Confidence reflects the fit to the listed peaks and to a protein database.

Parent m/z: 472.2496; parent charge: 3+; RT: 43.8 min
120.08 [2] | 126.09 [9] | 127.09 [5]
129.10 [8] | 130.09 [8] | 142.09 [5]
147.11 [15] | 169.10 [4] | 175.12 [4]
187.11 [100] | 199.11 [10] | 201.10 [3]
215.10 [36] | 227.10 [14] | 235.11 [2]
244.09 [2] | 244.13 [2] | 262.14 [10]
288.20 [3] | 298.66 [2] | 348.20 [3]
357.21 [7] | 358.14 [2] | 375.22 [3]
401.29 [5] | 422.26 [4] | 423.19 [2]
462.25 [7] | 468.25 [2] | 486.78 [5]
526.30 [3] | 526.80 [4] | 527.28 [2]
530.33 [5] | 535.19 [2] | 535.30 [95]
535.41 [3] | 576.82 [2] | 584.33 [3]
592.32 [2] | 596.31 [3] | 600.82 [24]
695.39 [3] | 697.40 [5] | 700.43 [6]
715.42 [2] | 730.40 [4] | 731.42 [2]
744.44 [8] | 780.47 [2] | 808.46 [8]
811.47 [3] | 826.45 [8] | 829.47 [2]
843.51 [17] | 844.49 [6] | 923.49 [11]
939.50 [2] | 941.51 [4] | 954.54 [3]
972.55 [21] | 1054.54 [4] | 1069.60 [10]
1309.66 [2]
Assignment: DVMPEVNRVLDK
Certainty: 0.99
Cleavages seen: 8 of 11
Precursor neutral mass: 1413.727 Da
Annotation:
- 129.10: y1-H2O
- 130.09: y1-NH3
- 147.11: y1
- 187.11: a2
- 199.11: internal PE-CO
- 215.10: b2
- 227.10: internal PE
- 244.13: y2-H2O
- 262.14: y2
- 357.21: y9+++
- 358.14: internal MPE
- 375.22: y3
- 422.26: y7++
- 486.78: y8++
- 526.30: y9-H2O++
- 526.80: y9-H2O++ 13C
- 535.30: y9++
- 596.31: internal PEVNR
- 600.82: y10++
- 695.39: internal PEVNRV
- 744.44: y6
- 843.51: y7
- 954.54: y8-H2O
- 972.55: y8
- 1069.60: y9

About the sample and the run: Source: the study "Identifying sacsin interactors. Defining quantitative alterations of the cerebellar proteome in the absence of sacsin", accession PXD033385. Organisms in this study: Homo sapiens and Mus musculus. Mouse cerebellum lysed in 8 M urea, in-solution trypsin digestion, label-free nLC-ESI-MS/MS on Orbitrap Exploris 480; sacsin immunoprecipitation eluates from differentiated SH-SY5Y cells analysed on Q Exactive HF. Conditions of this sample: strain: C57BL/6; material: cerebellum; genotype: wild type; extract: whole tissue lysate (8 M urea); method: Orbitrap Exploris 480. Proteins were digested with trypsin. Which fragmentation method? HCD.